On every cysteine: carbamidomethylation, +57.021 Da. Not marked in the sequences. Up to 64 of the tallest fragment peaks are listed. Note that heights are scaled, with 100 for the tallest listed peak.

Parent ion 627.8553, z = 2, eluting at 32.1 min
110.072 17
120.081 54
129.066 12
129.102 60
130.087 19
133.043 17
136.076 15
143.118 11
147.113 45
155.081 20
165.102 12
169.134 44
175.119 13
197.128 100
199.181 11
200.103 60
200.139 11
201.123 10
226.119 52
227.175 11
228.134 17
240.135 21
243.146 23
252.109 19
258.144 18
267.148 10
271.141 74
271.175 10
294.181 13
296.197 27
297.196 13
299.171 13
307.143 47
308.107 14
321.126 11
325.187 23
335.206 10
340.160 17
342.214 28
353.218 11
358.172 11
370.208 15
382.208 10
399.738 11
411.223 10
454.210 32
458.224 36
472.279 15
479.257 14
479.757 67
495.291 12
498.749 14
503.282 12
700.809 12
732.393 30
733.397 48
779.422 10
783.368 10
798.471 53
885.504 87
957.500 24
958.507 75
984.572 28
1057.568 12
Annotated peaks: b2 at 129.066, y1-H2O at 129.102, y1-NH3 at 130.087, y1 at 147.113, b3 at 200.103, a4 at 243.146, y2-NH3 at 258.144, b4 at 271.141, internal PVV at 296.197, internal GAAV at 299.171, a5 at 342.214, b5 at 370.208, y7^2 at 399.738, internal PVVD at 411.223, y4 at 503.282, y7 at 798.471, y8 at 885.504, y9 at 984.572
Rank 1: AGAAVSPVVDLQK - 0.99
Calculated mass: 1253.6980 Da; Share of listed intensity explained: 36%; Backbone bonds with an ion: 7 of 12; Neutral mass: 1253.696 Da; Residues whose order the peaks leave open: A1-G2, P7-V9, D10-Q12

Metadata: The sample originates from Psylliodes chrysocephalus. Recorded for this sample: material: whole body, adult females (pool of 4). The protease used was trypsin. The instrument in this experiment was Q Exactive; ions were fragmented by HCD.